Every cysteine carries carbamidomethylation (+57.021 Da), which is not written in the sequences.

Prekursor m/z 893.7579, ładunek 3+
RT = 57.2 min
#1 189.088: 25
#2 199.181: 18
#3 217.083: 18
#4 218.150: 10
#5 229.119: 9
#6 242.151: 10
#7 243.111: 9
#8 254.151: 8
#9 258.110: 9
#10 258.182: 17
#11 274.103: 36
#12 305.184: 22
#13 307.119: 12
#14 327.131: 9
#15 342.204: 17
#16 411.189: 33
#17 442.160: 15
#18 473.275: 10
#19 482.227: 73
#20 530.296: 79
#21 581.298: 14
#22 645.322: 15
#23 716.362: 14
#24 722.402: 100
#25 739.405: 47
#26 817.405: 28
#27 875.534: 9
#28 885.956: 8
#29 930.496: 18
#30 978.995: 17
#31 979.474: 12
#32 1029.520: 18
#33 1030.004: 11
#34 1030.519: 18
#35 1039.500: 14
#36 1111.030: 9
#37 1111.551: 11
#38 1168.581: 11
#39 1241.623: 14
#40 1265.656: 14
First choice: SEGANYTGEGVERDGNIITADGPASAK
Assignment confidence: 0.99
Next best: nothing close
Monoisotopic mass: 2678.2420 Da | Share of listed intensity explained: 45% | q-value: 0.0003 | Observed mass: 2678.252 Da | Order taken from the database: S1-E2, A4-N5, G8-E9, G10-I17, P23-A24, A26-K27
What each peak is:
#1 189.088: 25 <a2>
#2 199.181: 18 <?>
#3 217.083: 18 <b2>
#4 218.150: 10 <y2>
#5 229.119: 9 <int(VE)>
#6 242.151: 10 <?>
#7 243.111: 9 <int(GAN)>
#8 254.151: 8 <?>
#9 258.110: 9 <int(EGA)>
#10 258.182: 17 <?>
#11 274.103: 36 <b3>
#12 305.184: 22 <y3>
#13 307.119: 12 <?>
#14 327.131: 9 <b4-H2O>
#15 342.204: 17 <?>
#16 411.189: 33 <?>
#17 442.160: 15 <b5-NH3>
#18 473.275: 10 <y5>
#19 482.227: 73 <?>
#20 530.296: 79 <y6>
#21 581.298: 14 <?>
#22 645.322: 15 <y7>
#23 716.362: 14 <y8>
#24 722.402: 100 <?>
#25 739.405: 47 <?>
#26 817.405: 28 <y9>
#27 875.534: 9 <?>
#28 885.956: 8 <y18^2>
#29 930.496: 18 <y10>
#30 978.995: 17 <y20^2>
#31 979.474: 12 <?>
#32 1029.520: 18 <y21^2>
#33 1030.004: 11 <?>
#34 1030.519: 18 <?>
#35 1039.500: 14 <?>
#36 1111.030: 9 <y22^2>
#37 1111.551: 11 <?>
#38 1168.581: 11 <?>
#39 1241.623: 14 <?>
#40 1265.656: 14 <?>

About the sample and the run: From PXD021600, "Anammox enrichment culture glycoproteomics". The study covers Candidatus Kuenenia stuttgartensis and Candidatus Brocadia sapporoensis. Conditions of this sample: material: enrichment culture biomass. Proteolysis was carried out with trypsin. Mass spectrometer Q Exactive, fragmentation HCD.